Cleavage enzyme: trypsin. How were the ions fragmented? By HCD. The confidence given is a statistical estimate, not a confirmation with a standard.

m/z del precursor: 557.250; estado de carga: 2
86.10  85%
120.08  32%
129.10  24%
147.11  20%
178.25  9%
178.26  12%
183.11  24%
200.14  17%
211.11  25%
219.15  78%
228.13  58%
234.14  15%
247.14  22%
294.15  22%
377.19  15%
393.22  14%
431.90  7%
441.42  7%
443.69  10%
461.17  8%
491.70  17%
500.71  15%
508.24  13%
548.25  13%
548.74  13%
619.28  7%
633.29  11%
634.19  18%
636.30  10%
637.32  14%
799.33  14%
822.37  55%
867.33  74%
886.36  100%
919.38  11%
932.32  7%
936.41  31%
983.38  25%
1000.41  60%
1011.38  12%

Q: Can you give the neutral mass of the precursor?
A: Result 1112.485 Da; calc: (m/z − 1.00728) × 2.

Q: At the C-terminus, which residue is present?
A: Lysine, K.

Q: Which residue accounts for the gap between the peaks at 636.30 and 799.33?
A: Peak-to-peak difference 163.03; matches methionine (M) with dioxidation, residue mass 163.03.

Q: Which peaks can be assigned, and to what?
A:
147.11  y1
294.15  y2
393.22  y3
508.24  y4
636.30  y5
799.33  y6
886.36  y7
443.69  y7++
1000.41  y8
500.71  y8++
228.13  b2
129.10  y1-H2O
822.37  y7-CH4SO
936.41  y8-CH4SO
983.38  y8-NH3
491.70  y8-H2O++
211.11  b2-NH3
461.17  b4-NH3
200.14  a2
548.25  parent-H2O++
86.10  Imm-L/I
548.74  parent-H2O++ iso1

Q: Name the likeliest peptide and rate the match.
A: INSM[Dioxidation]QDVM[Oxidation]K (confidence 90%)

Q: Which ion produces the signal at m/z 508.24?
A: m/z: 508.24 | Ion: y4 | Description: the last 4 residues (DVMK), charge 1+

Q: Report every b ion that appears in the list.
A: b2.

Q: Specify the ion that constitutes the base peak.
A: The annotation at m/z 886.36 is y7, which stands for the last 7 residues (SMQDVMK), charge 1+.

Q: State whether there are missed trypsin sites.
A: No site was missed.